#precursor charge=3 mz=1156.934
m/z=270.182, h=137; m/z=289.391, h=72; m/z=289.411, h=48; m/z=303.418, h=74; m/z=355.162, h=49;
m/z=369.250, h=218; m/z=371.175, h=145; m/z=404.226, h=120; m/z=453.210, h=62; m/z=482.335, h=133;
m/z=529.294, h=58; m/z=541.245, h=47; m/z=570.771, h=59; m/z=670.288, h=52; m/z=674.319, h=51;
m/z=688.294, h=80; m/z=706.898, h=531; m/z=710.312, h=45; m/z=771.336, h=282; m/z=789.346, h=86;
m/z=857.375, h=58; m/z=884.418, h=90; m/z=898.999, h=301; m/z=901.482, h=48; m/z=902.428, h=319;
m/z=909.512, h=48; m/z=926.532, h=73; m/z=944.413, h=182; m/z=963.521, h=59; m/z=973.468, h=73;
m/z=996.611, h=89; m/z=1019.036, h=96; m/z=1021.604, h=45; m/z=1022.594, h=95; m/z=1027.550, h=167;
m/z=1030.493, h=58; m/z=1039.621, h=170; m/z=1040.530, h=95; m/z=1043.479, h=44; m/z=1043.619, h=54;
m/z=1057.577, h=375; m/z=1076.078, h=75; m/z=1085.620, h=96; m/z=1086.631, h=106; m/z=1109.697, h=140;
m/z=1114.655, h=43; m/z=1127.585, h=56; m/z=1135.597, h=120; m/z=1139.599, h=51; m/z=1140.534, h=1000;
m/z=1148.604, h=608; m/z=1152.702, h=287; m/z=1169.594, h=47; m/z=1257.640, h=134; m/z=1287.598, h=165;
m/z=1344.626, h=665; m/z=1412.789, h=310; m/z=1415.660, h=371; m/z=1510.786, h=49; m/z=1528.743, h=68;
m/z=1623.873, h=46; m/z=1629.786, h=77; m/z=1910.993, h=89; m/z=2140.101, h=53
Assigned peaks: 453.210 y3 +YDR, 710.312 y5 +QE, 857.375 y6 +F, 944.413 y7 +S, 1043.479 y8 +V, 1140.534 y9 +P, 570.771 y9 2+, 1287.598 y10 +F, 1344.626 y11 +G, 1415.660 y12 +A, 1528.743 y13 +L, 1629.786 y14 +T, 926.532 b9, 1039.621 b10 +L, 1152.702 b11 +I, 909.512 b9-NH3, 1021.604 b10-H2O, 1022.594 b10-NH3, 371.175 int. PLC[Carbamidomethyl], 688.294 int. PLC[Carbamidomethyl]STE
Candidates:
1) IGIGSIVDK[Carbamyl]LIPLC[Carbamidomethyl]STETLAGFPVSFQEYDR, 30%

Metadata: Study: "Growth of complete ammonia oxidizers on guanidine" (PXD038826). Derived from Candidatus Nitrospira inopinata. Enzymatic digestion was performed using trypsin. MS2 spectra: HCD, acquired on Q Exactive HF.